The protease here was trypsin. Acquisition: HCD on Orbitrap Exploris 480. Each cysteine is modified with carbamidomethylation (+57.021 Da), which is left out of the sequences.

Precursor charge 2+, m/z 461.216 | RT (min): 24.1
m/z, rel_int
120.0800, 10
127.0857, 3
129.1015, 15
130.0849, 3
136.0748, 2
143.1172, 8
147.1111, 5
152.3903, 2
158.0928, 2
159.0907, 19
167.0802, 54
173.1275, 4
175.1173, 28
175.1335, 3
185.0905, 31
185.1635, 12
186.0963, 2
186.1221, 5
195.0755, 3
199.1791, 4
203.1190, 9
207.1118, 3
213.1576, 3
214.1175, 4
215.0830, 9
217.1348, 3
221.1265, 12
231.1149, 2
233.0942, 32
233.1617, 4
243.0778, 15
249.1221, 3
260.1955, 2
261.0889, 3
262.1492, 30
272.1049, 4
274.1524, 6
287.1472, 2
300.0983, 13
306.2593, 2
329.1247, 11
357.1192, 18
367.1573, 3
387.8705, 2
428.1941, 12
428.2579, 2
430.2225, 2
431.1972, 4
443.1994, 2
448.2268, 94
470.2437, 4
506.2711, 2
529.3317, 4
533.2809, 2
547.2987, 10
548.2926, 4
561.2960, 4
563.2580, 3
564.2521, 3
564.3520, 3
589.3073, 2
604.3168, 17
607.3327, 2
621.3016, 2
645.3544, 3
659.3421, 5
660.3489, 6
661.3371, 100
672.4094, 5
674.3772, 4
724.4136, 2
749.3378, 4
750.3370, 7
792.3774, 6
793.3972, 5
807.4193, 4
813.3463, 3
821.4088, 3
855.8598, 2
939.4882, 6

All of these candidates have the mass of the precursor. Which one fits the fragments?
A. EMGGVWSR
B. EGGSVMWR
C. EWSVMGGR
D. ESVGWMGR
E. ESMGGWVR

EMGGVWSR (A). Looking at matched b and y ions, we get 9 for A, 2 for B, 2 for C, 2 for D and 2 for E.

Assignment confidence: 0.99
What each peak is: y(1)-NH3 = 158.0928; imm(W) = 159.0907; y(1) = 175.1173; int. GGV = 214.1175; a(2) = 233.0942; b(2)-H2O = 243.0778; b(2) = 261.0889; y(2) = 262.1492; y(4)++ = 274.1524; b(3)-H2O = 300.0983; b(4)-H2O = 357.1192; y(3)-NH3 = 431.1972; y(3) = 448.2268; y(4) = 547.2987; y(5) = 604.3168; y(6) = 661.3371; y(7) = 792.3774